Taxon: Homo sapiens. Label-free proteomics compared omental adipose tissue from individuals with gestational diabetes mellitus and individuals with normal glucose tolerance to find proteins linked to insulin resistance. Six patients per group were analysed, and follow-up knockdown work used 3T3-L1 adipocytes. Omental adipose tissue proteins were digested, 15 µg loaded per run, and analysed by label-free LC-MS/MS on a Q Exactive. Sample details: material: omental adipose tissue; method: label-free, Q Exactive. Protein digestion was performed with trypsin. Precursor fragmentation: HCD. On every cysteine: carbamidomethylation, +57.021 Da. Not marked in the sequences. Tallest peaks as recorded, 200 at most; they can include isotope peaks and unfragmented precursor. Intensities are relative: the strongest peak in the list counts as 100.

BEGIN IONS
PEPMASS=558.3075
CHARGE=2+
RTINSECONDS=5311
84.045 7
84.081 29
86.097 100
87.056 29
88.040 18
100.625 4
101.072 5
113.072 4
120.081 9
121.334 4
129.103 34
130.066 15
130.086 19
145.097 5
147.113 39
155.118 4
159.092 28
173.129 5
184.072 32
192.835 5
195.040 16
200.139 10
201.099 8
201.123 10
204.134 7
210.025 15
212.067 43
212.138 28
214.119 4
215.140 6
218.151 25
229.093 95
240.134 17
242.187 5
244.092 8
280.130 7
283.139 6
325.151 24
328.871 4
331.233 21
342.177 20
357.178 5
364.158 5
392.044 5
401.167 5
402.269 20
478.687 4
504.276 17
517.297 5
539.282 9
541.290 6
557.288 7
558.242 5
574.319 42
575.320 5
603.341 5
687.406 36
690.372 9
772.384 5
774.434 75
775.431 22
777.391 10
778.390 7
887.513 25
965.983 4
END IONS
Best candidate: NNLSLGDALAK
Certainty: 99%
Modified residues: none
Chemical formula: C47H82N14O17
Calculated monoisotopic mass: 1114.5982 Da
Matched intensity: 69%
From protein: Patatin-like phospholipase domain-containing protein 2 (PNPLA2, Q96AD5)
Species: Homo sapiens
Order taken from the database: none
Peak annotations:
- K-NH3 immonium, 84.081
- L/I immonium, 86.097
- a1, 87.056
- D immonium, 88.040
- y1-H2O, 129.103
- y1-NH3, 130.086
- y1, 147.113
- y2-H2O, 200.139
- a2, 201.099
- y2-NH3, 201.123
- b2-NH3, 212.067
- y2, 218.151
- b2, 229.093
- internal-GDA, 244.092
- b3-NH3, 325.151
- y3, 331.233
- b3, 342.177
- internal-LGDA, 357.178
- y4, 402.269
- y5, 517.297
- y6, 574.319
- y6 13C, 575.320
- y7, 687.406
- y8, 774.434
- y8 13C, 775.431
- y9, 887.513